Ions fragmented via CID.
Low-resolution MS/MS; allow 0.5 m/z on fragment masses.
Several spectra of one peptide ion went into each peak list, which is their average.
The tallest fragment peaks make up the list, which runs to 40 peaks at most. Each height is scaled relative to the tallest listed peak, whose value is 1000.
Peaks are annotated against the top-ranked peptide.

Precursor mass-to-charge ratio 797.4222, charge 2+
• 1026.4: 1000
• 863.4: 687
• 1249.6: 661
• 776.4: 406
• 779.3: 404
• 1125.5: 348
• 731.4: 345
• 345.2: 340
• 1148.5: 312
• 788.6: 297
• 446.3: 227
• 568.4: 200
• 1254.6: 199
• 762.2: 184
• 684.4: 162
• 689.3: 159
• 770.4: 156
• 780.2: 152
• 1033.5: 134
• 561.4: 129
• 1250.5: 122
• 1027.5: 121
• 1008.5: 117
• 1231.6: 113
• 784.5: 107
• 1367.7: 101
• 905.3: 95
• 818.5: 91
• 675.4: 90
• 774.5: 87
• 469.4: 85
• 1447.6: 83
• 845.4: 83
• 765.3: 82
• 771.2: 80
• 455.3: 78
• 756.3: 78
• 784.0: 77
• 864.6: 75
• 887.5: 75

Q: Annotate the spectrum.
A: 345.2 = y3, 446.3 = y4, 561.4 = y5, 689.3 = y6, 776.4 = y7, 863.4 = y8, 1026.4 = y9, 1125.5 = y10, 1254.6 = y11, 1367.7 = y12, 684.4 = y12^2, 469.4 = b4, 568.4 = b5, 731.4 = b6, 818.5 = b7, 1033.5 = b9, 1148.5 = b10, 1249.6 = b11, 1447.6 = b13, 845.4 = y8-H2O, 1008.5 = y9-H2O, 675.4 = y12-H2O^2, 887.5 = b8-H2O, 1231.6 = b11-H2O, 788.6 = prec-H2O^2, 864.6 = y8 iso1, 1027.5 = y9 iso1, 1250.5 = b11 iso1

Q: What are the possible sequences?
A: LLLEVYSSQDTPTK, 0.99

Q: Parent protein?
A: General negative regulator of transcription subunit 1 (not1, P87112), residues 1915 to 1928.

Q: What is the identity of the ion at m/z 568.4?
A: m/z 568.4 is assigned as b5, that is, the first 5 residues (LLLEV), charge 1+.

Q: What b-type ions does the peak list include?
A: b4, b5, b6, b7, b9, b10, b11 and b13.

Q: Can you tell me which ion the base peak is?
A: What appears at m/z 1026.4 is y9, namely the last 9 residues (YSSQDTPTK), charge 1+.